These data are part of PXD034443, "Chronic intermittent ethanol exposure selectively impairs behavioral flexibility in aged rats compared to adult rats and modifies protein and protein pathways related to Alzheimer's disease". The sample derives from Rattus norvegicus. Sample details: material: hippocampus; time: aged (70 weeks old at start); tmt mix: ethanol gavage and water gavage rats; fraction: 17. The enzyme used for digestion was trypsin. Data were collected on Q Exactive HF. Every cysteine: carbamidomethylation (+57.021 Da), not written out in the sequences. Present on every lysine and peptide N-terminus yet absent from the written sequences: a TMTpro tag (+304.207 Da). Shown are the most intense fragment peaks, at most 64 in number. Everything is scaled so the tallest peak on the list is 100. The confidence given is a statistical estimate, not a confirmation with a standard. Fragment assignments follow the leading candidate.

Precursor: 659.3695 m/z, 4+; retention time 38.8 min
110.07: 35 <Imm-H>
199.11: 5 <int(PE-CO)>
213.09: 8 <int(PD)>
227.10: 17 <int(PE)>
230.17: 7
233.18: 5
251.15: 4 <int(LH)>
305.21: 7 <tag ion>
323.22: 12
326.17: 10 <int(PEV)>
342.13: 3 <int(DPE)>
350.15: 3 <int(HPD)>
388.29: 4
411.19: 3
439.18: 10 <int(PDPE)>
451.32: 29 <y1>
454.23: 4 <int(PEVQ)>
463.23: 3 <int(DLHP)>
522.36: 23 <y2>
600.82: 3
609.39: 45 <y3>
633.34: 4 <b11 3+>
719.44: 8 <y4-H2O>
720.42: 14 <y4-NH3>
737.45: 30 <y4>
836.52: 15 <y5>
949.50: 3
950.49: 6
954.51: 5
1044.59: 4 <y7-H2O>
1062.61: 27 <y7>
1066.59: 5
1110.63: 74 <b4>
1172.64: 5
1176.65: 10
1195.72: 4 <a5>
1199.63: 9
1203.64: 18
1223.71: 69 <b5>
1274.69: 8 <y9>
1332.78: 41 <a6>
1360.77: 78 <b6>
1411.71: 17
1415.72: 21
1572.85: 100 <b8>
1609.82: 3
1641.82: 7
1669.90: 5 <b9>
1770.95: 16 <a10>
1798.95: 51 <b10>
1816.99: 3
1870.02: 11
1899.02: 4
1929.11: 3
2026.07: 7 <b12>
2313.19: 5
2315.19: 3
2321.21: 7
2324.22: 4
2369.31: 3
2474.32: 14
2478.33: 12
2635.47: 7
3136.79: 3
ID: EKEDLHPDPEVQSAK, 99%
Molecular formula: C97[13C]21H191N23[15N]6O37
Precursor mass error: +0.3 ppm
Matched intensity: 77%
Protein: Neural cell adhesion molecule L1-like protein (Chl1, M0RC17)
Taxon: Rattus norvegicus
Measured neutral mass: 2633.449 Da
Order not shown by the fragments: E1-D4, P7-D8